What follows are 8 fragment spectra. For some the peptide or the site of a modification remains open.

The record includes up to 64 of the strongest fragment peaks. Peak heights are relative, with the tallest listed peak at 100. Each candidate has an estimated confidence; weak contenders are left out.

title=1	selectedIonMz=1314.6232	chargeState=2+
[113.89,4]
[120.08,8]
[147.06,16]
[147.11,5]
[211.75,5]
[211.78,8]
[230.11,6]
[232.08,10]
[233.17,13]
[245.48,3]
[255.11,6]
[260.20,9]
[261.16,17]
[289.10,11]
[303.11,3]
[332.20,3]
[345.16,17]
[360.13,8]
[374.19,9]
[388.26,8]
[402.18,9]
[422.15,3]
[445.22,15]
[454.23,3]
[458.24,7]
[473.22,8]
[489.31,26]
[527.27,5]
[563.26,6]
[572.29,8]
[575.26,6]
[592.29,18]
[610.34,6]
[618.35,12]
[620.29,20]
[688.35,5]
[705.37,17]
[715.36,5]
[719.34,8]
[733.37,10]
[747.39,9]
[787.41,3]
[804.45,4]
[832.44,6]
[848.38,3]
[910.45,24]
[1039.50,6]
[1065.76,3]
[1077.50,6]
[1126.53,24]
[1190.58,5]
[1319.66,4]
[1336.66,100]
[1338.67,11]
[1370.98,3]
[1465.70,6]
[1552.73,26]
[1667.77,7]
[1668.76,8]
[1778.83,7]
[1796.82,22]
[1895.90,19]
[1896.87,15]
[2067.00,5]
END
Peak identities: 120.08 -> imm(F), 147.11 -> y1, 230.11 -> TQ internal, 232.08 -> GC[+71.0371] internal, 233.17 -> a2, 260.20 -> y2, 261.16 -> b2, 289.10 -> GC[+71.0371]G internal, 303.11 -> AGC[+71.0371] internal, 332.20 -> b3, 345.16 -> C[+71.0371]GI internal, 360.13 -> AGC[+71.0371]G internal, 388.26 -> y3, 402.18 -> GC[+71.0371]GI internal, 422.15 -> EYE internal, 489.31 -> y4, 563.26 -> b5, 592.29 -> a6, 618.35 -> y5, 620.29 -> b6, 705.37 -> a7, 715.36 -> b7-18, 733.37 -> b7, 747.39 -> y6, 804.45 -> a8, 832.44 -> b8, 910.45 -> y7, 1039.50 -> y8, 1126.53 -> y9, 1319.66 -> y11-17, 1336.66 -> y11, 1465.70 -> y12, 1552.73 -> y13, 1667.77 -> y14, 1796.82 -> y15, 1895.90 -> y16
Interpretation: LFAGC[+71.0371]GIVEDSEPISEYEETQIK
Conf.: 90%
Precursor neutral mass: 2627.232 Da

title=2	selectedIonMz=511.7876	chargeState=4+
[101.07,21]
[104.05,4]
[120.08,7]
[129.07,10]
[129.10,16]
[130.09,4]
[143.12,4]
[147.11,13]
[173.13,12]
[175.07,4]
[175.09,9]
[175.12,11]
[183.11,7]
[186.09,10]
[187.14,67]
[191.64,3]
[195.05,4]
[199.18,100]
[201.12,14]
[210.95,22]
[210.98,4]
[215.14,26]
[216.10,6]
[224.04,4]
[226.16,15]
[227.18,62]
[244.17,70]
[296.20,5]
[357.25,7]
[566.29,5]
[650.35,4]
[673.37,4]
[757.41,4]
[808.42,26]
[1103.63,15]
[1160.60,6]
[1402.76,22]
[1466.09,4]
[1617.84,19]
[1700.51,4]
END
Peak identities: 101.07 -> imm(Q), 129.07 -> GA internal, 129.10 -> y1-18, 130.09 -> y1-17, 147.11 -> y1, 173.13 -> IS-28 internal, 175.07 -> SS internal, 183.11 -> IS-18 internal, 186.09 -> QG internal, 199.18 -> a2, 201.12 -> IS internal, 216.10 -> SQ internal, 226.16 -> y2-18, 227.18 -> b2, 244.17 -> y2, 357.25 -> y3, 673.37 -> y12^2, 1103.63 -> y9, 1402.76 -> y13, 1617.84 -> y15
Interpretation: ILISSQGGANPLNRHELPK
Conf.: 90%
Mass error: -0.6 ppm; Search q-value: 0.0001; Precursor neutral mass: 2043.121 Da

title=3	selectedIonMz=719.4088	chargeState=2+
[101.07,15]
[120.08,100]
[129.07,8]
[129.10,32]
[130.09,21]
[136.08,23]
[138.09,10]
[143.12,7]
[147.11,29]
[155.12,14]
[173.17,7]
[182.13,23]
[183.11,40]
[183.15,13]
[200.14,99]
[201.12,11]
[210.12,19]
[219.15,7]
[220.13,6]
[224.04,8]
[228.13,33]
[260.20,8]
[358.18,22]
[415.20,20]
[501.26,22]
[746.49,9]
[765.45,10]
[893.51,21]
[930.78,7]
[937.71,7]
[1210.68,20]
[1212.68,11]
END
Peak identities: 101.07 -> a1, 120.08 -> imm(F), 129.10 -> y1-18, 130.09 -> y1-17, 147.11 -> y1, 183.11 -> SL-18 internal, 200.14 -> a2, 201.12 -> SL internal, 210.12 -> b2-18, 228.13 -> b2, 260.20 -> y2, 358.18 -> b3-17, 415.20 -> b4-17, 765.45 -> y7, 893.51 -> y8, 1210.68 -> y11
Interpretation: QVFGIQSFSLAIK
Conf.: 90%
Mass error: +0.2 ppm; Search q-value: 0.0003; Precursor neutral mass: 1436.803 Da

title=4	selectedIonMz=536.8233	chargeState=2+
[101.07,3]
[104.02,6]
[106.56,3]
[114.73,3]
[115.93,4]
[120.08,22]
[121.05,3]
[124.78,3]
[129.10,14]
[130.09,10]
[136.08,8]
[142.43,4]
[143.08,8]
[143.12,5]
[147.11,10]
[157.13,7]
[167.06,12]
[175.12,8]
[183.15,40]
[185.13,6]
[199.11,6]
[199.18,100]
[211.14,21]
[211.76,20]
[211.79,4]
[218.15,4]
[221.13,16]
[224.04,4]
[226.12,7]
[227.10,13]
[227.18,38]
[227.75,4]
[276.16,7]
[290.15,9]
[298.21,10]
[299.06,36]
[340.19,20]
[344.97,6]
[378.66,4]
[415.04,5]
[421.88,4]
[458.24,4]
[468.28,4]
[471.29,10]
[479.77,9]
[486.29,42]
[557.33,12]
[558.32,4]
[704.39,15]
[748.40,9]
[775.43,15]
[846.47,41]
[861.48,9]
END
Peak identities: 120.08 -> imm(F), 129.10 -> y1-18, 130.09 -> y1-17, 143.08 -> AA internal, 147.11 -> y1, 157.13 -> LA-28 internal, 183.15 -> PI-28 internal, 185.13 -> LA internal, 199.18 -> a2, 211.14 -> PI internal, 227.18 -> b2, 276.16 -> y2, 290.15 -> AAF internal, 298.21 -> b3, 340.19 -> PIE internal, 468.28 -> y4-18, 486.29 -> y4, 557.33 -> y5, 704.39 -> y6, 775.43 -> y7, 846.47 -> y8
Interpretation: LLAAFAPIEK
Conf.: 99%
Mass error: -0.7 ppm; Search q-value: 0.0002; Precursor neutral mass: 1071.632 Da

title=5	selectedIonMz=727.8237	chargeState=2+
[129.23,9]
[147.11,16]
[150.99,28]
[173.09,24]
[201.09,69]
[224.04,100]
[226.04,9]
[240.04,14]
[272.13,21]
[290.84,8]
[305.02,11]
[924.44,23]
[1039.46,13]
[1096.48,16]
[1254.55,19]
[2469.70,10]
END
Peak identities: 147.11 -> y1, 173.09 -> a2, 201.09 -> b2, 272.13 -> b3, 924.44 -> y9, 1039.46 -> y10, 1096.48 -> y11, 1254.55 -> y13
Interpretation: AEASGDGDASNYAVK
Conf.: 90%
Mass error: +0.5 ppm; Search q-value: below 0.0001; Precursor neutral mass: 1453.633 Da

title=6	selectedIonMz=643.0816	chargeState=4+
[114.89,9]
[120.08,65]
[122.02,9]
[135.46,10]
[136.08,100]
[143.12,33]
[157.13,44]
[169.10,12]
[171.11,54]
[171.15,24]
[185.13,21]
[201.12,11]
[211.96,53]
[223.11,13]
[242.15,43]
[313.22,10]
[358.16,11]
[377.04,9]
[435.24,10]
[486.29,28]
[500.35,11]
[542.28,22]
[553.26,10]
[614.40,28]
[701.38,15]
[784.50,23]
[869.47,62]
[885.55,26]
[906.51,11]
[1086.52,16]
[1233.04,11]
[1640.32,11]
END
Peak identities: 120.08 -> imm(F), 136.08 -> imm(Y), 157.13 -> a2, 169.10 -> PA internal, 185.13 -> b2, 201.12 -> VT internal, 358.16 -> EEV internal, 435.24 -> y8^2, 486.29 -> y4, 542.28 -> b5, 701.38 -> y6, 869.47 -> y8
Interpretation: ALEEVIYFASYVVTDPANTPLEK
Conf.: 60%
Precursor neutral mass: 2568.297 Da

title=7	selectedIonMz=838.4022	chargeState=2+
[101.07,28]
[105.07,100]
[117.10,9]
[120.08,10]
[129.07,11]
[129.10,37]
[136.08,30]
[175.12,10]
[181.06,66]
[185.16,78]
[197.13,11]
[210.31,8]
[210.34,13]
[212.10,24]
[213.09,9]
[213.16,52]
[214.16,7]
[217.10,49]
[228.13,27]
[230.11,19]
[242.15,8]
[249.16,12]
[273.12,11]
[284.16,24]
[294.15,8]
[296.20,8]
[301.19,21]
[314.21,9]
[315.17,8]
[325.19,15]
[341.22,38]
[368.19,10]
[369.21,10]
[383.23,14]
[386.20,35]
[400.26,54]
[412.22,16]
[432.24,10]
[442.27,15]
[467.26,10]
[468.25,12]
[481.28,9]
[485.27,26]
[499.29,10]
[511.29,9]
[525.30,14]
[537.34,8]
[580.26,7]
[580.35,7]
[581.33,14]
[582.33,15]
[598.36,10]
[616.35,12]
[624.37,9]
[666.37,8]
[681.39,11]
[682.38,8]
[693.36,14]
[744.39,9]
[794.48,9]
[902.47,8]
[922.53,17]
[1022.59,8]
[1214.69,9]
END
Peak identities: 175.12 -> y1, 185.16 -> a2, 213.16 -> b2, 432.24 -> y3, 902.47 -> y7
Interpretation: IVSDGNGMNAWVAWR
Conf.: 90%
Mass error: -2.3 ppm; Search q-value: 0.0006; Precursor neutral mass: 1674.790 Da

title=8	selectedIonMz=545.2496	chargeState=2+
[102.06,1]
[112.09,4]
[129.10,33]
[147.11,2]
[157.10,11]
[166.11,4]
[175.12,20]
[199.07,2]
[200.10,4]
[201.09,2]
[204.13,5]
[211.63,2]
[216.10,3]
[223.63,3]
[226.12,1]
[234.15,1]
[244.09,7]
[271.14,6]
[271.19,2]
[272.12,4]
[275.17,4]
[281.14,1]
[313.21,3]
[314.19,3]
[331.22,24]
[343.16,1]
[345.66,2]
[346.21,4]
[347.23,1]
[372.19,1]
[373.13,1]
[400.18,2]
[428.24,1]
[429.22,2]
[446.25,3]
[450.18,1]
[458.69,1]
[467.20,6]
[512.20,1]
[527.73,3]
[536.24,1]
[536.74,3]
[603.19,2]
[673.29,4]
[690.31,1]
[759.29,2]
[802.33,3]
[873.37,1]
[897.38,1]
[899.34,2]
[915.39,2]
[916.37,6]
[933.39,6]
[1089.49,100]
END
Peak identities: 102.06 -> imm(E), 112.09 -> imm(R-17), 129.10 -> a2, 157.10 -> b2, 175.12 -> y1, 216.10 -> NE-28 internal, 244.09 -> NE internal, 271.14 -> b3, 281.14 -> y4^2, 313.21 -> y2-18, 314.19 -> y2-17, 331.22 -> y2, 343.16 -> VNE internal, 345.66 -> y5^2, 372.19 -> a4, 373.13 -> NEE internal, 400.18 -> b4, 428.24 -> y3-18, 429.22 -> y3-17, 446.25 -> y3, 458.69 -> y7-17^2, 467.20 -> y7^2, 512.20 -> b5-17, 536.24 -> p-18^2, 536.74 -> p-17^2, 673.29 -> y5-17, 690.31 -> y5, 759.29 -> b7, 802.33 -> y6-17, 897.38 -> b8-18, 915.39 -> b8, 916.37 -> y7-17, 933.39 -> y7, 1089.49 -> p
Interpretation: GVNEEDDRR
Conf.: 99%
Mass error: -0.0 ppm; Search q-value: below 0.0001; Precursor neutral mass: 1088.485 Da

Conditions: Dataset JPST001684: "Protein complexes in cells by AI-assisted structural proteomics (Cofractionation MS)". Sample origin: Bacillus subtilis subsp. subtilis str. 168. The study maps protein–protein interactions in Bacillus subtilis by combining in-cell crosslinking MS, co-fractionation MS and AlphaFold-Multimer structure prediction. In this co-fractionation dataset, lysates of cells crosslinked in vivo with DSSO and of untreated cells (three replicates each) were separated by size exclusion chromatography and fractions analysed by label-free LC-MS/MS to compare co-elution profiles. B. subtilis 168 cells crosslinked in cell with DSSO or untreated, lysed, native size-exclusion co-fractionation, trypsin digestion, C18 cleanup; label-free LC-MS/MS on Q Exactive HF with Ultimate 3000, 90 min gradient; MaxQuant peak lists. The digestion used trypsin.